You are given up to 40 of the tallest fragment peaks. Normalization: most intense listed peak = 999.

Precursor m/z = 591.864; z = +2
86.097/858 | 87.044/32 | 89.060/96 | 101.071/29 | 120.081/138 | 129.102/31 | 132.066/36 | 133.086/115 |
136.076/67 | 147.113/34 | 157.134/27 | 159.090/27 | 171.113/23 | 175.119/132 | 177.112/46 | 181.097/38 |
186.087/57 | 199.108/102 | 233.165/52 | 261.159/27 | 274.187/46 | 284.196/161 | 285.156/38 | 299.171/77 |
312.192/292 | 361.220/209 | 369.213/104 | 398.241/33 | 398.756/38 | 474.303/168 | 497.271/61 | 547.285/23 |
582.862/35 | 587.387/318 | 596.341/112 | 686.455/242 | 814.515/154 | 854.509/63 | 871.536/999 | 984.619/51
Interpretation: (+27.99)-VAIGQVLLSVR
Reliability: 0.90
Intensity explained: 86% | Bonds covered: 9 of 10 | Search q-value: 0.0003 | Stretches of unproven order: V1-A2
Assignments:
m/z 175.119: y1
m/z 274.187: y2
m/z 361.220: y3
m/z 474.303: y4
m/z 587.387: y5
m/z 686.455: y6
m/z 814.515: y7
m/z 871.536: y8
m/z 984.619: y9
m/z 199.108: b2
m/z 312.192: b3
m/z 369.213: b4
m/z 497.271: b5
m/z 596.341: b6
m/z 398.756: y7-H2O^2
m/z 854.509: y8-NH3
m/z 181.097: b2-H2O
m/z 171.113: a2
m/z 284.196: a3
m/z 582.862: precursor-H2O^2
m/z 186.087: internal GQ
m/z 285.156: internal GQV
m/z 299.171: internal IGQ
m/z 398.241: internal IGQV
m/z 86.097: imm L/I
m/z 101.071: imm Q

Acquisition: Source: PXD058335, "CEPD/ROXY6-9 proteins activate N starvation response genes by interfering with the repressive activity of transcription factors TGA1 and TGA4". The sample derives from Arabidopsis thaliana. Roots labeled with 150 µM biotin for 1 h; streptavidin bead enrichment of biotinylated proteins, SDS-PAGE in-gel trypsin digest, C18 StageTip cleanup; nanoLC-MS/MS on Q Exactive HF, DDA top10 HCD. The sample: strain: Col-0; material: root; treatment: biotin 150 µM, 1 h; extract: streptavidin pull-down of biotinylated proteins. The enzyme used for digestion was trypsin. Recorded on Q Exactive HF. Fragment peaks have been charge-reduced to 1+ wherever their charge could be determined.